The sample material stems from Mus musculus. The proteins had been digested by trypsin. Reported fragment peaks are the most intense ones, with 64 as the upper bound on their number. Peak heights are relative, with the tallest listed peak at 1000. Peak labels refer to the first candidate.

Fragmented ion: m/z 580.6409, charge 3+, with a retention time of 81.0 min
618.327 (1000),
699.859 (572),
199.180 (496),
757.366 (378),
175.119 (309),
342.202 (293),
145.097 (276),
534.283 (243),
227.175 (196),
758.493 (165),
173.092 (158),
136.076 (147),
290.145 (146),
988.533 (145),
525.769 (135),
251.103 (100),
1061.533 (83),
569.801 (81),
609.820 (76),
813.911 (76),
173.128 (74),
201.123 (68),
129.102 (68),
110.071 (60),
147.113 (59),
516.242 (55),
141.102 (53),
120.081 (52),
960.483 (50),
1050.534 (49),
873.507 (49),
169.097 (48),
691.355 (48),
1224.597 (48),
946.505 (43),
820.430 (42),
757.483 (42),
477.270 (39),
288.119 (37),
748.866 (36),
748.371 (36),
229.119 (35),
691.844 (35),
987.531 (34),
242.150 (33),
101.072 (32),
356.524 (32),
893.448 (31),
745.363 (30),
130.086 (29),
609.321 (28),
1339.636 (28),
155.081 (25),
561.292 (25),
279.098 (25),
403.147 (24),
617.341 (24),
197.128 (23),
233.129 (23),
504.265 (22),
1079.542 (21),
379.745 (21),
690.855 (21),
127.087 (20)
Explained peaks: {"175.119": "y1 +R", "290.145": "y2 +D", "516.242": "y4 +PE", "534.283": "y9(2+)", "569.801": "y10(2+) +A", "618.327": "y11(2+) +P", "699.859": "y12(2+) +Y", "757.366": "y13(2+) +D", "813.911": "y14(2+) +L", "227.175": "b2 +LL", "342.202": "b3 +D", "1050.534": "y9-NH3", "525.769": "y9-NH3(2+)", "561.292": "y10-NH3(2+)", "609.321": "y11-H2O(2+)", "690.855": "y12-H2O(2+)", "748.371": "y13-H2O(2+)", "199.180": "a2", "127.087": "int(PG-CO)", "141.102": "int(PA-CO)", "155.081": "int(PG)", "169.097": "int(PA)", "201.123": "int(LD-CO)", "229.119": "int(LD)", "242.150": "int(LQ)", "251.103": "int(DY-CO)", "279.098": "int(DY)", "101.072": "imm Q", "136.076": "imm Y", "748.866": "y13-H2O(2+)+i"}
ID: LLDYPAPGLQRPEDR (confident, 99%)
Monoisotopic mass: 1738.9002 Da; Mass error: +0.4 ppm; Matched intensity: 70%; Cleavages seen: 9 of 14; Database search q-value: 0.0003; Source protein: Equilibrative nucleoside transporter 3 (Slc29a3, Q99P65); Taxon: Mus musculus; Neutral mass: 1738.901 Da